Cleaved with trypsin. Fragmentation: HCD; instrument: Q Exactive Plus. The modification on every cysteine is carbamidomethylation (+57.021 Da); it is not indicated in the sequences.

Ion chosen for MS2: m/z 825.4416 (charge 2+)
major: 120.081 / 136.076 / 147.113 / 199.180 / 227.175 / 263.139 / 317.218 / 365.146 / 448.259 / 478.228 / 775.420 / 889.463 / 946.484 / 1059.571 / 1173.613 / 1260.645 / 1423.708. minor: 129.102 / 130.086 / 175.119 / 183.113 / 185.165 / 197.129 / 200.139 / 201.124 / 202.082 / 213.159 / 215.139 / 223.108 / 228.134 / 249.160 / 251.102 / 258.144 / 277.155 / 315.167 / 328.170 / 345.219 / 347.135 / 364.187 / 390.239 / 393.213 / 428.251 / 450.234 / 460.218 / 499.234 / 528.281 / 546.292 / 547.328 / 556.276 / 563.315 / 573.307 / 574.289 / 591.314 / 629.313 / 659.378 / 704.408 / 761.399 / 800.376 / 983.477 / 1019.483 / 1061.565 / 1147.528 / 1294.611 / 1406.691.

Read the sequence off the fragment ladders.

At charge 2+, a precursor m/z of 825.4416 gives a neutral mass of 1648.869 Da.

y ions, from the C-terminus, starting at water plus a proton (19.018):
y1 147.113: +128.095 = K
y3 317.218: +170.105 = maybe A + V, or G + L/I; order not shown
y4 448.259: +131.041 = M
y5 547.328: +99.069 = V
y7 775.420: +228.092 = maybe D + L/I, or E + V, or M + P, or N + N; order not shown
y8 889.463: +114.043 = N
y9 946.484: +57.021 = G
y10 1059.571: +113.087 = L/I
y11 1173.613: +114.042 = N
y12 1260.645: +87.032 = S
y13 1423.708: +163.063 = Y
Subtract the last y ion from the whole peptide (MH+): 226.17 = perhaps L/I + L/I

Reading from the N-terminal end, the b series starts at a proton (1.007):
b2 227.175: +226.168 = perhaps L/I + L/I
b3 390.239: +163.064 = Y
b5 591.314: +201.075 = maybe N + S; order not shown

Sequence with mass gaps: [226.168 Da]YSNLGN[228.092 Da]VM[170.105 Da]K. Mass does not tell L from I, so L stands for either.

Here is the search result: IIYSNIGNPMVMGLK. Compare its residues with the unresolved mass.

II accounts for the 226.168 gap (calc. 226.168).
PM accounts for the 228.092 gap (calc. 228.093).
GL accounts for the 170.105 gap (calc. 170.106).
Total: 1648.868 Da calculated, 1648.869 Da from the precursor.

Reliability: 0.99
Fragment matches: 147.113 (y1), 317.218 (y3), 448.259 (y4), 547.328 (y5), 775.420 (y7), 889.463 (y8), 946.484 (y9), 1059.571 (y10), 1173.613 (y11), 1260.645 (y12), 1423.708 (y13), 227.175 (b2), 390.239 (b3), 591.314 (b5), 129.102 (y1-H2O), 130.086 (y1-NH3), 1406.691 (y13-NH3), 573.307 (b5-H2O), 574.289 (b5-NH3), 199.180 (a2), 563.315 (a5), 200.139 (internal-NI-CO), 202.082 (internal-SN), 223.108 (internal-YS-CO), 228.134 (internal-NI), 249.160 (internal-IY-CO), 251.102 (internal-YS), 277.155 (internal-IY), 315.167 (internal-SNI), 328.170 (internal-PMV), 347.135 (internal-YSN-H2O), 364.187 (internal-IYS), 365.146 (internal-YSN), 478.228 (internal-IYSN), 629.313 (internal-PMVMGL), 136.076 (imm. Y)